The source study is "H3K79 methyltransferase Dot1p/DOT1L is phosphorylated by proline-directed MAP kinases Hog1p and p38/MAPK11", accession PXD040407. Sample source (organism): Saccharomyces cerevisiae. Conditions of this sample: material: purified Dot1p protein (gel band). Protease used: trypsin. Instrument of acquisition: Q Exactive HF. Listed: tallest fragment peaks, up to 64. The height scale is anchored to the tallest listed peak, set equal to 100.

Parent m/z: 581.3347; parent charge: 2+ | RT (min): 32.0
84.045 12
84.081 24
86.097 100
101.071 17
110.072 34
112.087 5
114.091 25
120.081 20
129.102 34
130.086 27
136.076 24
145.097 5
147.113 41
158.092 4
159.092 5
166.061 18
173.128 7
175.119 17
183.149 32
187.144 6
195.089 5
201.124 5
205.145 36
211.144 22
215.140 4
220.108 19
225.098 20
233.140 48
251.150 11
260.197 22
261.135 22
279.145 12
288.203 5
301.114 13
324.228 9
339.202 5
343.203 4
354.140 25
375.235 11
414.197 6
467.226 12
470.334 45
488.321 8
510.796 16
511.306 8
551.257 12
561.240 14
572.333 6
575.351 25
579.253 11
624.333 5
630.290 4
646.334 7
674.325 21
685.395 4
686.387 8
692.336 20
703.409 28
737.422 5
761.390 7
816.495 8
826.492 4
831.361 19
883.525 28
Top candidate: (+42.01)-VHGDQLPLIK
Estimated confidence: 85%
Modified residues: acetylation on the N-terminus
Theoretical neutral mass: 1160.6554 Da
Share of listed intensity explained: 59%
Backbone bonds with an ion: 6 of 9
Protein's organism: Saccharomyces cerevisiae
Observed mass: 1160.655 Da
Stretches of unproven order: G3-Q5, P7-L8
What each peak is:
y1 147.113
y2 260.197
y4 470.334
y8 883.525
y9^2 510.796
b2 279.145
b5 579.253
b6 692.336
y1-H2O 129.102
y1-NH3 130.086
b2-H2O 261.135
b5-H2O 561.240
b6-H2O 674.325
a1 114.091
a2 251.150
a5 551.257
precursor-H2O^2 572.333
internal LP-CO 183.149
internal HG 195.089
internal LP 211.144
internal GDQ 301.114
internal LPL 324.228
internal QLP 339.202
internal GDQL 414.197
Imm-Q-NH3 84.045
Imm-K-NH3 84.081
Imm-L/I 86.097
Imm-Q 101.071
Imm-H 110.072